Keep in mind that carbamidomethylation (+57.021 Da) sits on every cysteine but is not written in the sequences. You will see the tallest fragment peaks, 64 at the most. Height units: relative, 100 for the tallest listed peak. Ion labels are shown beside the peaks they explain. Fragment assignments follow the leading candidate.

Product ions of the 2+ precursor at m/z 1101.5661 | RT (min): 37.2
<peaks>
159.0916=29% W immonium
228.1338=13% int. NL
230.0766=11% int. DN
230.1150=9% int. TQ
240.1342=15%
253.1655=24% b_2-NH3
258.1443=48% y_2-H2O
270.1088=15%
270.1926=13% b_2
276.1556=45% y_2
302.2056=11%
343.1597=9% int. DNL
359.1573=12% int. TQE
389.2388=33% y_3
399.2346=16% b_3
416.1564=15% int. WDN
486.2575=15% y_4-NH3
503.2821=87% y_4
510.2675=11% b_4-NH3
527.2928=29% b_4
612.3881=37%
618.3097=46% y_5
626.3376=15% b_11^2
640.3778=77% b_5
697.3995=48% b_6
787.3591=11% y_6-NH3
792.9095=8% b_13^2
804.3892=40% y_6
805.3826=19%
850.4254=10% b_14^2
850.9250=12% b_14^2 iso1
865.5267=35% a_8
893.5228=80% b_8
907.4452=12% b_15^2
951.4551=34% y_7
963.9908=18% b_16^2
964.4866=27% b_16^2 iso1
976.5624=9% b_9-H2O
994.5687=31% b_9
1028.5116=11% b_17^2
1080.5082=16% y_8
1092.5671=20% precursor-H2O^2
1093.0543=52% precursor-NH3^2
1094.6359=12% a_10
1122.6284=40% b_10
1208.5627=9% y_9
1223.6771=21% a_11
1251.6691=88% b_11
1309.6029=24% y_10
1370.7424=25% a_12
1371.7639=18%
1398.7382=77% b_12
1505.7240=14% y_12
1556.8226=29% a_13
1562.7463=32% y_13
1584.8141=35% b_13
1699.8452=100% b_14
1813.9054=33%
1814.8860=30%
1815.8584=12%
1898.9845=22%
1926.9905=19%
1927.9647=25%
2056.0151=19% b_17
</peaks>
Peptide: LREQIGPVTQEFWDNLEK
Assignment confidence: 99%
Elemental formula: C99H152N26O31
Intensity explained: 86%

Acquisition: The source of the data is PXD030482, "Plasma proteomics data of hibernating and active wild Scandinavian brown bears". organism=Ursus arctos arctos. The sample: material: blood plasma (EDTA); extract: 50K MWCO filter permeate. For digestion, trypsin was used. Mass spectrometer: Q Exactive HF. Fragmentation method: HCD.